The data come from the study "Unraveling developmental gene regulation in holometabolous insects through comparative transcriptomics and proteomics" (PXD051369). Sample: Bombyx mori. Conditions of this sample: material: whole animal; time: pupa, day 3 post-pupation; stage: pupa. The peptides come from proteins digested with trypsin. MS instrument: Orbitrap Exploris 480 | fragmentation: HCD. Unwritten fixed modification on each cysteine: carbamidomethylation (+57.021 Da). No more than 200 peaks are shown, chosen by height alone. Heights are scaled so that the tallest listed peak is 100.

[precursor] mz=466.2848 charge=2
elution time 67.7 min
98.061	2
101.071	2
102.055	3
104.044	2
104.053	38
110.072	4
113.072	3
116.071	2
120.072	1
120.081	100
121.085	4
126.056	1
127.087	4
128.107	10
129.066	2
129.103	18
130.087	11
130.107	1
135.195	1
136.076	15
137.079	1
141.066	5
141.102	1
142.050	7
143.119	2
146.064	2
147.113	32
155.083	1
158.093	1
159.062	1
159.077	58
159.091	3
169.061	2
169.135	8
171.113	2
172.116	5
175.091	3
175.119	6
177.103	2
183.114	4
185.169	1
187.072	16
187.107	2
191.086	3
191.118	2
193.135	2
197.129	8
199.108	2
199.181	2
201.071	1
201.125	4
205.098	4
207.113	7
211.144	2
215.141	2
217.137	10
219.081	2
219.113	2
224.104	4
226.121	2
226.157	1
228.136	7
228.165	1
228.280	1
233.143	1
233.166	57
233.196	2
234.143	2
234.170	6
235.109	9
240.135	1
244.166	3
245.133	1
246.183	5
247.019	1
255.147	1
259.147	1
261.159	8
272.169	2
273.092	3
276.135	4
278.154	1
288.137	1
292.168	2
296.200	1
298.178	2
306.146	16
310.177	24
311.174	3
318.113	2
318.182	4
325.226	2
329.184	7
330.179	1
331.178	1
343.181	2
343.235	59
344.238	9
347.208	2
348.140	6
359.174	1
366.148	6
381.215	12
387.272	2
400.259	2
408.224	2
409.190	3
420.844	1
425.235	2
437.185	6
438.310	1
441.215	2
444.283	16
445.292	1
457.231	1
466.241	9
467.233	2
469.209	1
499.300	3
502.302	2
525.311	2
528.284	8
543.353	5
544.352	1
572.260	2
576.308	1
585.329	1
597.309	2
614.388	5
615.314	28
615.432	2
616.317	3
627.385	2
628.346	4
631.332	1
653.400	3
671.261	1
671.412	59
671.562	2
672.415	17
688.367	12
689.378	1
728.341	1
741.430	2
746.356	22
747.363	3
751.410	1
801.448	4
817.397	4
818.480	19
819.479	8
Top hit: LFGAVTPVK [almost certain]
Chemical formula: C45H74N10O11 | Mass error: +1.3 ppm | Intensity explained: 51% | Bond coverage: 8 of 8 | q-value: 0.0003 | Stretches of unproven order: none
Fragment ions:
ion	m/z
internal GA-CO	101.071
imm F	120.081
imm F isotope	121.085
internal GA	129.066
y1-H2O	129.103
y1-NH3	130.087
y1-H2O isotope	130.107
internal AV-CO	143.119
y1	147.113
internal PV-CO	169.135
internal AV	171.113
internal FG-CO	177.103
internal VT-H2O	183.114
internal PV	197.129
internal TP	199.108
internal VT	201.125
internal FG	205.098
internal GAV	228.136
a2	233.166
a2 isotope	234.170
y2	246.183
b2	261.159
internal FGA	276.135
internal VTP	298.178
b3	318.182
y3-H2O	325.226
internal GAVT	329.184
y3	343.235
y3 isotope	344.238
y4	444.283
y5	543.353
y5 isotope	544.352
y6	614.388
y7-H2O	653.400
y7	671.412
y7 isotope	672.415
y8-NH3	801.448
y8	818.480
y8 isotope	819.479